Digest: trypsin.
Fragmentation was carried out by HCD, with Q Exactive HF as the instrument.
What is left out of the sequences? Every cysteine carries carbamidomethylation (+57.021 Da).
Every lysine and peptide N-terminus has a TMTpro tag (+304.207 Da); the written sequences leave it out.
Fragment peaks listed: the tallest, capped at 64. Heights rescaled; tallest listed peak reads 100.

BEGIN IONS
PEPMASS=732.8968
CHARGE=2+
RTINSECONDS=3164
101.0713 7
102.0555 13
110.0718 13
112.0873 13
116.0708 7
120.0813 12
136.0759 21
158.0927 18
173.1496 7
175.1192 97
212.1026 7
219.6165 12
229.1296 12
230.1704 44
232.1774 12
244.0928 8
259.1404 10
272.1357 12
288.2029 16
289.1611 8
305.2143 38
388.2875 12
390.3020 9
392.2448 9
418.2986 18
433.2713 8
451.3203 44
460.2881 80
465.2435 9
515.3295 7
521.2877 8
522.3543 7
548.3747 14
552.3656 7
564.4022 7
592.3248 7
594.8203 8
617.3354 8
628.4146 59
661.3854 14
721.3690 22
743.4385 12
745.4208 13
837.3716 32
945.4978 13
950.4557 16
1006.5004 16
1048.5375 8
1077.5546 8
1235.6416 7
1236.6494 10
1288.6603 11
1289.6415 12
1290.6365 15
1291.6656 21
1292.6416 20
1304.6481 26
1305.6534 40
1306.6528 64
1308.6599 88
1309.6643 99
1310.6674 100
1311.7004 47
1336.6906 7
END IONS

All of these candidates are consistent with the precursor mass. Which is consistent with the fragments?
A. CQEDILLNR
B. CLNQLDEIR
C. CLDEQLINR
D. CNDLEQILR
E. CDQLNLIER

A; CQEDILLNR. Matched b and y fragment ions: 8 for A, 4 for B, 5 for C, 3 for D and 3 for E.

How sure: 0.99
Fragment matches:
- 101.0713: imm(Q)
- 102.0555: imm(E)
- 112.0873: imm(R-NH3)
- 158.0927: y(1)-NH3
- 175.1192: y(1)
- 272.1357: y(2)-NH3
- 289.1611: y(2)
- 305.2143: cleaved tag
- 465.2435: b(1)
- 515.3295: y(4)
- 628.4146: y(5)
- 743.4385: y(6)
- 837.3716: b(4)
- 950.4557: b(5)
Apparently also in the isolation window: SEAELGDALTR (2+), giving y(4) 460.2881, b(2) 521.2877, b(3) 592.3248, b(4) 721.3690, y(7) 745.4208, y(9) 945.4978, b(7) 1006.5004, b(10) 1291.6656